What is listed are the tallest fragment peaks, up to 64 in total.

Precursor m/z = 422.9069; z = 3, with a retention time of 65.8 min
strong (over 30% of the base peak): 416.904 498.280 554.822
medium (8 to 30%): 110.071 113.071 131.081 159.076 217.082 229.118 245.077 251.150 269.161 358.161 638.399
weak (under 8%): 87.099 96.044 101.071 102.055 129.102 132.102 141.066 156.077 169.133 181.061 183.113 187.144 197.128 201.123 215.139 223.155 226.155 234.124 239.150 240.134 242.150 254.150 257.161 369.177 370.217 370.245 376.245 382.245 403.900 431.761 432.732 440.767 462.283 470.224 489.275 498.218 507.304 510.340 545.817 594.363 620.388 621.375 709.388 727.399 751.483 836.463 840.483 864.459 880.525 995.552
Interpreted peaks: 132.102 = y1, 269.161 = y2, 382.245 = y3, 510.340 = y4, 638.399 = y5, 751.483 = y6, 376.245 = y6^2+, 880.525 = y7, 440.767 = y7^2+, 995.552 = y8, 498.280 = y8^2+, 554.822 = y9^2+, 370.217 = y9^3+, 403.900 = y10^3+, 159.076 = b2, 251.150 = y2-H2O, 621.375 = y5-NH3, 431.761 = y7-H2O^2+, 489.275 = y8-H2O^2+, 545.817 = y9-H2O^2+, 141.066 = b2-H2O, 254.150 = b3-H2O, 369.177 = b4-H2O, 498.218 = b5-H2O, 131.081 = a2, 416.904 = prec-H2O^3+, 187.144 = int(TI-CO), 197.128 = int(TI-H2O), 201.123 = int(ID-CO), 215.139 = int(TI), 217.082 = int(DE-CO), 229.118 = int(ID), 242.150 = int(IQ), 245.077 = int(DE), 257.161 = int(QK), 358.161 = int(IDE), 370.245 = int(IQK), 507.304 = int(QKLH), 101.071 = immonium Q, 102.055 = immonium E, 110.071 = immonium H
Likeliest peptide: GTIDEIQKLHI, probability 0.99
Modified residues: none
Molecular formula: C56H95N15O18
Theoretical neutral mass: 1265.6980 Da
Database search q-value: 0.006
Taxon: Homo sapiens
Measured neutral mass: 1265.699 Da
Residues the ladder does not order: none

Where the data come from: Source species: Homo sapiens. Experimental condition: run type: fraction series; strain: SK-N-MC expressing HLA-A*02:01; material: cells; health: Ewing sarcoma; treatment: interferon gamma; dose: 100 IU/mL; time: 24 h; extract: HLA class I peptides (bb7.2 immunoprecipitation); fraction: 3. Keep in mind that nobody digested this sample with a protease before measuring it. Run on Orbitrap Fusion, fragmented with HCD.